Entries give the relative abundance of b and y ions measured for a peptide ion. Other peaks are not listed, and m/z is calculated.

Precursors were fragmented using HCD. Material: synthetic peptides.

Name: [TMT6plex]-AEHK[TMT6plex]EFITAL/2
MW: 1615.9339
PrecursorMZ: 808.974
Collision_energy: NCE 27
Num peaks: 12
301.207 6 b1
430.250 15 b2
527.308 21 b5^2
567.309 5 b3
600.843 38 b6^2
657.385 100 b7^2
707.908 74 b8^2
743.427 97 b9^2
1050.640 4 y7
1187.699 7 y8
1313.762 2 b7
1316.741 3 y9

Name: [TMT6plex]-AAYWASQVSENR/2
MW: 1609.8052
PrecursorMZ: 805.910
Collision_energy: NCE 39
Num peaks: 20
175.119 47 y1
289.162 66 y2
301.207 93 b1
372.244 100 b2
418.204 6 y3
505.237 14 y4
535.308 89 b3
604.305 10 y5
721.387 45 b4
732.363 6 y6
792.424 41 b5
819.396 19 y7
879.456 19 b6
890.433 24 y8
1007.515 18 b7
1076.512 24 y9
1106.583 5 b8
1239.575 14 y10
1310.612 15 y11
1436.701 6 b11

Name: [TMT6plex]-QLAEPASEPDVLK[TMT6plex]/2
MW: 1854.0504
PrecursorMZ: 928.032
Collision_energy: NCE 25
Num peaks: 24
358.229 25 b1
376.276 23 y1
471.313 24 b2
489.360 11 y2
542.350 28 b3
588.428 32 y3
592.840 3 y9^2
671.393 100 b4
703.455 1 y4
768.445 3 b5
800.508 40 y5
839.482 7 b6
926.514 6 b7
929.551 6 y6
1016.583 8 y7
1055.557 27 b8
1087.620 3 y8
1184.672 78 y9
1267.637 20 b10
1313.715 13 y10
1366.705 6 b11
1384.752 14 y11
1479.789 10 b12
1497.836 11 y12

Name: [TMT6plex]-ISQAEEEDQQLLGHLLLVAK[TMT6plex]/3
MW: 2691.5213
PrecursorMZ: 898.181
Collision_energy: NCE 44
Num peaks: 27
224.160 1 y2^2
330.236 3 y4^2
343.254 48 b1
376.276 78 y1
430.286 28 b2
443.320 2 y6^2
447.313 100 y2
546.381 58 y3
558.345 71 b3
629.382 70 b4
659.465 46 y4
717.474 2 y11^2
758.425 92 b5
772.549 41 y5
885.633 20 y6
887.467 63 b6
904.455 1 b14^2
1016.510 43 b7
1022.692 4 y7
1079.714 5 y8
1131.537 72 b8
1192.798 2 y9
1259.595 30 b9
1387.654 20 b10
1500.738 8 b11
1613.822 3 b12
1670.844 4 b13

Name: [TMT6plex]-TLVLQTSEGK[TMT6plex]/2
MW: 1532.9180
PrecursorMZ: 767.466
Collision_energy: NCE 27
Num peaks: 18
331.218 45 b1
376.276 16 y1
433.297 66 y2
444.302 61 b2
543.370 100 b3
562.340 15 y3
649.372 36 y4
656.454 61 b4
750.419 63 y5
784.513 47 b5
878.478 41 y6
885.561 21 b6
972.593 6 b7
991.562 54 y7
1090.631 23 y8
1101.635 17 b8
1158.657 6 b9
1203.715 15 y9

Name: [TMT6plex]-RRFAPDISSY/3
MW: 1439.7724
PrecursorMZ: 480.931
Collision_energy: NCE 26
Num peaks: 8
182.081 63 y1
269.113 38 y2
356.145 2 y3
380.743 2 b4^2
486.782 100 b6^2
543.325 18 b7^2
586.841 45 b8^2
630.357 38 b9^2

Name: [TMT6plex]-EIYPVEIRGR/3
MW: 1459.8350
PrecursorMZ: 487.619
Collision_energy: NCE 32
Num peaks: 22
175.119 5 y1
194.624 1 y3^2
232.140 6 y2
251.166 84 y4^2
315.688 3 y5^2
359.213 16 b1
413.748 19 y7^2
472.297 55 b2
495.280 15 y8^2
501.326 6 y4
551.822 18 y9^2
615.358 5 b8^2
630.368 12 y5
635.360 100 b3
643.869 6 b9^2
729.437 6 y6
732.413 2 b4
826.489 22 y7
831.481 12 b5
960.524 28 b6
989.553 5 y8
1102.637 1 y9

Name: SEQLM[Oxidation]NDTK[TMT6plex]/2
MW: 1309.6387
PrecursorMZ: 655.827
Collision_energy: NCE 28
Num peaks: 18
217.082 19 b2
345.140 75 b3
376.276 36 y1
427.218 13 y5^2
458.225 33 b4
477.323 57 y2
483.760 27 y6^2
547.789 40 y7^2
592.350 41 y3
605.260 18 b5
612.311 3 y8^2
706.393 100 y4
719.303 5 b6
834.330 5 b7
853.429 66 y5
935.378 3 b8
966.513 29 y6
1094.571 3 y7

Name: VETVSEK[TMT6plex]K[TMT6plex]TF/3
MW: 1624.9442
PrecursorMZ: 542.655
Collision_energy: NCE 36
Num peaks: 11
166.086 5 y1
229.118 24 b2
330.166 5 b3
491.328 10 y4^2
555.850 11 y5^2
599.366 98 y6^2
624.392 11 y3
648.900 37 y7^2
699.424 100 y8^2
763.945 30 y9^2
1197.724 4 y6

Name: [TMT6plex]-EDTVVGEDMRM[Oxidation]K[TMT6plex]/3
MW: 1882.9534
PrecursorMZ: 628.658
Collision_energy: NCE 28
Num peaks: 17
359.213 15 b1
376.276 22 y1
405.730 65 y4^2
463.243 5 y5^2
474.240 43 b2
523.311 5 y2
575.287 35 b3
674.356 67 b4
681.332 10 b10^2
705.868 5 y10^2
763.381 5 y11^2
773.424 30 b5
830.446 12 b6
959.488 15 b7
1074.515 100 b8
1205.556 5 b9
1508.692 5 b11

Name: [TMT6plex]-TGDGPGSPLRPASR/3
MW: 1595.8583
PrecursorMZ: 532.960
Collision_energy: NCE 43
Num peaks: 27
175.119 35 y1
215.624 2 y4^2
262.151 3 y2
293.675 1 y5^2
331.218 9 b1
333.188 4 y3
350.217 14 y6^2
388.239 7 b2
398.743 8 y7^2
430.241 63 y4
442.259 3 y8^2
470.770 1 y9^2
503.266 72 b3
519.296 8 y10^2
547.807 100 y11^2
560.288 75 b4
584.320 3 b10^2
605.320 3 y12^2
633.831 5 y13^2
657.341 1 b5
668.365 2 b12^2
711.881 9 b13^2
714.362 19 b6
796.479 2 y7
801.394 12 b7
940.532 1 y9
1011.531 2 b9

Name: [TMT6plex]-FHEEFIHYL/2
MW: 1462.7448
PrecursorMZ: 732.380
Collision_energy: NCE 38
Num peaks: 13
295.165 14 y2
377.239 19 b1
386.695 100 b4^2
432.224 23 y3
460.229 78 b5^2
514.298 25 b2
516.771 5 b6^2
585.301 9 b7^2
643.340 24 b3
666.832 1 b8^2
772.383 72 b4
919.451 100 b5
1032.535 49 b6

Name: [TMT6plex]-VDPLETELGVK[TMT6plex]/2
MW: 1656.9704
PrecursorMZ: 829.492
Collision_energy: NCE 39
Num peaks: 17
329.239 21 b1
376.276 35 y1
444.266 100 b2
475.344 8 y2
532.366 21 y3
541.318 3 b3
645.450 16 y4
654.402 7 b4
774.492 5 y5
783.445 11 b5
875.540 12 y6
1004.583 6 y7
1013.535 10 b7
1126.619 5 b8
1183.641 8 b9
1214.719 26 y9
1329.746 6 y10

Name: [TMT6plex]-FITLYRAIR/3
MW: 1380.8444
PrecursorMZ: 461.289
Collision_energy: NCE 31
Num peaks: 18
175.119 81 y1
258.174 6 y4^2
288.203 6 y2
339.706 6 y5^2
359.240 38 y3
377.239 34 b1
396.248 6 y6^2
446.772 6 y7^2
490.323 62 b2
503.314 19 y8^2
512.313 31 b6^2
547.832 25 b7^2
591.370 100 b3
604.374 47 b8^2
678.405 3 y5
704.454 34 b4
867.518 6 b5
892.536 6 y7